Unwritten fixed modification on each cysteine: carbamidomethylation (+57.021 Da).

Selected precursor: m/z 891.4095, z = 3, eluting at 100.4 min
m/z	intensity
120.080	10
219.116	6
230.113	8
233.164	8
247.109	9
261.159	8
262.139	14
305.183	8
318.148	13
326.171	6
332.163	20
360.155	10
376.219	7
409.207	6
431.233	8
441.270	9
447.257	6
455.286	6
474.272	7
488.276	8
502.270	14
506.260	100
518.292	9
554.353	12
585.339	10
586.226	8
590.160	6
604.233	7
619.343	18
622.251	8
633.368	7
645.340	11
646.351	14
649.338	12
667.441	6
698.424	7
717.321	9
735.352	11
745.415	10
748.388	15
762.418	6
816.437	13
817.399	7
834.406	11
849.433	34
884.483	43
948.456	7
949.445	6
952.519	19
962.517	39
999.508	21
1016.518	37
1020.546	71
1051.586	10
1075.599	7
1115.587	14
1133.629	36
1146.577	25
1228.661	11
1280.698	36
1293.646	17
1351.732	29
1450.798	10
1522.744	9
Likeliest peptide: EYNQSLVDDDEDSSILTEIPFDK
Confidence: 0.90
Competing matches: none found
Modified residues: none | Chemical formula: C115H174N26O47 | Theoretical neutral mass: 2671.2025 Da | Error: +1.6 ppm | Explained intensity: 28% | Bond coverage: 9 of 22 | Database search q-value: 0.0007 | Protein match: ARC6 IMS domain-containing protein (KIW84_060142, A0A9D4W021) | Location: 149-171 | Neutral mass: 2671.207 Da | Order not shown by the fragments: E1-S5, L6-S14, D22-K23
Identified fragments:
120.080	10	Imm-F
219.116	6	n/a
230.113	8	n/a
233.164	8	n/a
247.109	9	n/a
261.159	8	n/a
262.139	14	y2
305.183	8	n/a
318.148	13	n/a
326.171	6	n/a
332.163	20	n/a
360.155	10	int(PFD)
376.219	7	n/a
409.207	6	y3
431.233	8	n/a
441.270	9	n/a
447.257	6	n/a
455.286	6	n/a
474.272	7	n/a
488.276	8	n/a
502.270	14	n/a
506.260	100	y4
518.292	9	n/a
554.353	12	n/a
585.339	10	n/a
586.226	8	n/a
590.160	6	n/a
604.233	7	b5-H2O
619.343	18	y5
622.251	8	b5
633.368	7	n/a
645.340	11	n/a
646.351	14	n/a
649.338	12	n/a
667.441	6	n/a
698.424	7	n/a
717.321	9	b6-H2O
735.352	11	n/a
745.415	10	n/a
748.388	15	y6
762.418	6	n/a
816.437	13	n/a
817.399	7	n/a
834.406	11	n/a
849.433	34	y7
884.483	43	n/a
948.456	7	n/a
949.445	6	n/a
952.519	19	n/a
962.517	39	y8
999.508	21	n/a
1016.518	37	n/a
1020.546	71	n/a
1051.586	10	n/a
1075.599	7	y9
1115.587	14	n/a
1133.629	36	n/a
1146.577	25	n/a
1228.661	11	n/a
1280.698	36	n/a
1293.646	17	n/a
1351.732	29	n/a
1450.798	10	n/a
1522.744	9	n/a
Looks chimeric with: LAM[Oxidation]VAFLGFAVQAAATGK, charge 2, m/z 891.49; its peaks: 305.183: y3; 332.163: b3; 376.219: y4; 431.233: b4; 447.257: y5; 502.270: b5; 518.292: y6; 646.351: y7; 649.338: b6; 745.415: y8; 762.418: b7; 1020.546: y11; 1133.629: y12; 1280.698: y13; 1351.732: y14; 1450.798: y15

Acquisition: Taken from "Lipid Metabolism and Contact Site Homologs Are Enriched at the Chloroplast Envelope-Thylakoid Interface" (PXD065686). Source species: Lathyrus oleraceus. Experimental condition: material: chloroplast membrane fraction; extract: sucrose gradient membrane fraction, in-gel tryptic digest. Enzyme used for proteolysis: trypsin. The measurements were made on Orbitrap Eclipse.